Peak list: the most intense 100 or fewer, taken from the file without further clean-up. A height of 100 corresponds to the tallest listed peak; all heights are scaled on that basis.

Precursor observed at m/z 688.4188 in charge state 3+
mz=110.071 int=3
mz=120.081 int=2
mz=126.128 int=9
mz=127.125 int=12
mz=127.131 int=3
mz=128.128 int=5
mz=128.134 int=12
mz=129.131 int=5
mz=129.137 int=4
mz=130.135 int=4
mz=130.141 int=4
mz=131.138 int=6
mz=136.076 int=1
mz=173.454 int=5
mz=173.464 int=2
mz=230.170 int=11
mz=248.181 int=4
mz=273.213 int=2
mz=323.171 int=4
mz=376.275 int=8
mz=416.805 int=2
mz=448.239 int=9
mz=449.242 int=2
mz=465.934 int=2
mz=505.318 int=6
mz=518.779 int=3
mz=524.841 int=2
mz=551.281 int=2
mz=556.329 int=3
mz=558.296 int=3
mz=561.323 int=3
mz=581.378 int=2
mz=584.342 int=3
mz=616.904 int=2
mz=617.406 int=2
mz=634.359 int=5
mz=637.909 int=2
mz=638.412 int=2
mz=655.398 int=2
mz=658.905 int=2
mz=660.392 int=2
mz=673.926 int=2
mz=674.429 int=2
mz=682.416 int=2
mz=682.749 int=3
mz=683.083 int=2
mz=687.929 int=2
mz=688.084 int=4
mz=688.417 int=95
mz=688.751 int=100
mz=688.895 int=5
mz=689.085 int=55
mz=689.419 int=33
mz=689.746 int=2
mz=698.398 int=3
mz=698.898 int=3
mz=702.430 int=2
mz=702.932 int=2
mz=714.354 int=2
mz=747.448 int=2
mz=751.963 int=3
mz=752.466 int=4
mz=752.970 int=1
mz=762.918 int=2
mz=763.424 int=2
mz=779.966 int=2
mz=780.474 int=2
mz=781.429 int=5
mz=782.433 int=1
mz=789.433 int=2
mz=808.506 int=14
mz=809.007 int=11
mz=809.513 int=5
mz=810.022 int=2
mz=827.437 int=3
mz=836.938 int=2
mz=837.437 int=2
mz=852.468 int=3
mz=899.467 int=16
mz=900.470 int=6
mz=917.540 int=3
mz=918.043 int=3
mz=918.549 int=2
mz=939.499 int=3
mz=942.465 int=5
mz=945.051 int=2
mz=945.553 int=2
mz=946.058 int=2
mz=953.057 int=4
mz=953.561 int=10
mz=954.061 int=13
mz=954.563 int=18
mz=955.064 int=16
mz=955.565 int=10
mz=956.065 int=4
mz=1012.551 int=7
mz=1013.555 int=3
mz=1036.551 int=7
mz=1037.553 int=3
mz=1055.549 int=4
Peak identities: 376.275 y1 +K(tmt), 505.318 y2 +E, 634.359 y3 +E, 747.448 y4 +L, 637.909 y7^2 +LGK(tmt), 702.430 y8^2 +E, 751.963 y9^2 +V, 808.506 y10^2 +L, 448.239 b1 +(tmt)-W(diox), 561.323 b2 +L, 660.392 b3 +V, 789.433 b4 +E, 658.905 b7^2 +LGK(tmt), 779.966 b9^2 +LE, 682.416 prec-H2O^3, 688.417 prec^3, 230.170 whole tag, 126.128 tag reporter, 127.125 tag reporter, 127.131 tag reporter, 128.128 tag reporter, 128.134 tag reporter, 129.131 tag reporter, 129.137 tag reporter, 130.135 tag reporter, 130.141 tag reporter, 131.138 tag reporter, 449.242 b1 iso1, 638.412 y7^2 iso1, 682.749 prec-H2O^3 iso1, 683.083 prec-H2O^3 iso2, 688.751 prec^3 iso1, 689.085 prec^3 iso2, 689.419 prec^3 iso3, 702.932 y8^2 iso1, 752.466 y9^2 iso1, 752.970 y9^2 iso2, 780.474 b9^2 iso1, 809.007 y10^2 iso1, 809.513 y10^2 iso2
Peptide candidates:
1) (tmt)-W(diox)LVELGK(tmt)LEEK(tmt), 90%
Modifications: a TMT 6/10/11-plex tag on the N-terminus, dioxidation on W1, a TMT 6/10/11-plex tag on K7 and a TMT 6/10/11-plex tag on K11 | Monoisotopic mass: 2062.2283 Da | Precursor mass error: +3.0 ppm | Explained intensity: 66% | From protein: Schlafen-like protein 1 (SLFNL1, Q499Z3) | Residues whose order the peaks leave open: L5-K7

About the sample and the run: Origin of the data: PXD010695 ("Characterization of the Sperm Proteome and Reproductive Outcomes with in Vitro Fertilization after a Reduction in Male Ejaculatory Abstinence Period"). Derived from Homo sapiens. Experimental condition: material: sperm from semen; clinical group: normal. Digested with trypsin. The mass spectrometer used was Orbitrap Fusion, with HCD as the fragmentation method.